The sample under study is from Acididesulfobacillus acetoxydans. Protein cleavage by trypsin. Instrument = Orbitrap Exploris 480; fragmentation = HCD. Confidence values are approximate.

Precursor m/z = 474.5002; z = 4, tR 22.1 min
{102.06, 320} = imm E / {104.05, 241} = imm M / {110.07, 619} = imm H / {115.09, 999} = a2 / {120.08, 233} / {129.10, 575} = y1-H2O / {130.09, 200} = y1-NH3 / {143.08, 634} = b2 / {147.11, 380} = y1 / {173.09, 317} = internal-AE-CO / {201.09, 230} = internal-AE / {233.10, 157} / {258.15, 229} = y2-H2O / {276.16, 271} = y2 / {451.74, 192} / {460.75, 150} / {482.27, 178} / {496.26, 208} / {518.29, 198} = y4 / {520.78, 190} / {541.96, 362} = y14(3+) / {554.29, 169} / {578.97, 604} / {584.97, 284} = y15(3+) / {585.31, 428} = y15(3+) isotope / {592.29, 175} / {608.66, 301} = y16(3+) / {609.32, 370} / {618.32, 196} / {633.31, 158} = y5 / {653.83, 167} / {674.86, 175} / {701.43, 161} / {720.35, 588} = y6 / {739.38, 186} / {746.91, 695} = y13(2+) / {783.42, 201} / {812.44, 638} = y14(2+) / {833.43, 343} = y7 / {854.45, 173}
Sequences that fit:
#1 AAEMGLRPVHLSDLEEK [0.99]
PTMs: none; Elemental formula: C81H135N23O27S; Monoisotopic mass: 1893.9618 Da; Mass error: +5.2 ppm; Explained intensity: 70%; Bond coverage: 10 of 16; Species: Acididesulfobacillus acetoxydans